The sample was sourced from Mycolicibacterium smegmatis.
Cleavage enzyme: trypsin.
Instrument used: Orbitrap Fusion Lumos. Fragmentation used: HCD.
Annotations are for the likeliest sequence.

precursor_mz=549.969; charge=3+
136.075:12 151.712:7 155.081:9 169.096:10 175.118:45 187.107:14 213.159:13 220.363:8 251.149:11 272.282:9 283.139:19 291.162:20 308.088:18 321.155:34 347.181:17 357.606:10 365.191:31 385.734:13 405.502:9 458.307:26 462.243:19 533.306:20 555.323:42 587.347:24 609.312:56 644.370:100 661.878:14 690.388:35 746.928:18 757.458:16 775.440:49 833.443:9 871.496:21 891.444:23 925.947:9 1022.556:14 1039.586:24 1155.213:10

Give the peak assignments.
y1 at 175.118; y4 at 458.307; y5 at 587.347; y6 at 644.370; y7 at 757.458; y8 at 871.496; y10 at 1039.586; b2 at 251.149; b3 at 365.191; b4 at 462.243; b5 at 609.312; b8 at 891.444; y10-17 at 1022.556; b3-18 at 347.181; int(PA) at 169.096; int(VL) at 213.159; int(PAN) at 283.139

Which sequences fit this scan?
HLNPFPANLGEVLAR, 0.99

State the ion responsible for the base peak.
Assignment for m/z 644.370: y6, i.e. the last 6 residues (GEVLAR), charge 1+.